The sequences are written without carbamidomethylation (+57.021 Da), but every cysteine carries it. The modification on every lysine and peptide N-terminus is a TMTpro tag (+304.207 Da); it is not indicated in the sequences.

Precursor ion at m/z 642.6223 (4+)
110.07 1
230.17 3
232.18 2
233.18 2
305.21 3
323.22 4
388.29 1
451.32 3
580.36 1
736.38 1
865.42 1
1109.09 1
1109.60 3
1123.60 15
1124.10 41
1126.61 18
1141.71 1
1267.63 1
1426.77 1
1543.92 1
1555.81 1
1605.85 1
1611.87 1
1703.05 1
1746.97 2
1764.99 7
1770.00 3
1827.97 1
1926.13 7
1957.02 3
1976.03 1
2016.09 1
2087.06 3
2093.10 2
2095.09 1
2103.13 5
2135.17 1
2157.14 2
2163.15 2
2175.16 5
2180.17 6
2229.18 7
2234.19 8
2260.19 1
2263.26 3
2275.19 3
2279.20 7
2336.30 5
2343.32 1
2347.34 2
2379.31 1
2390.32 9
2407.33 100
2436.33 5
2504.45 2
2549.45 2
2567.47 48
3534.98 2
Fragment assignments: 451.32 -> y1, 580.36 -> y2, 1141.71 -> y4, 1703.05 -> y6, 736.38 -> b4, 865.42 -> b5, 1426.77 -> b7, 1555.81 -> b8, 2567.47 -> precursor, 305.21 -> intact tag
Shortlist:
1. SSQEEKEEKEK (90%)
Modified residues: only the fixed ones
Elemental formula: C86[13C]28H191N19[15N]8O37
Error: +0.2 ppm
Intensity explained: 17%
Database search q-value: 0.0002
Precursor neutral mass: 2566.460 Da

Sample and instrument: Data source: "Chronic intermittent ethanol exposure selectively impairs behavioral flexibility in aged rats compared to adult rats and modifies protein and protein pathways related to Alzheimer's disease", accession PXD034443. Species of origin: Rattus norvegicus. Sample details: material: hippocampus; time: aged (70 weeks old at start); tmt mix: ethanol gavage and water gavage rats; fraction: 24. Digestion protease: trypsin. Mass spectrometer: Q Exactive HF.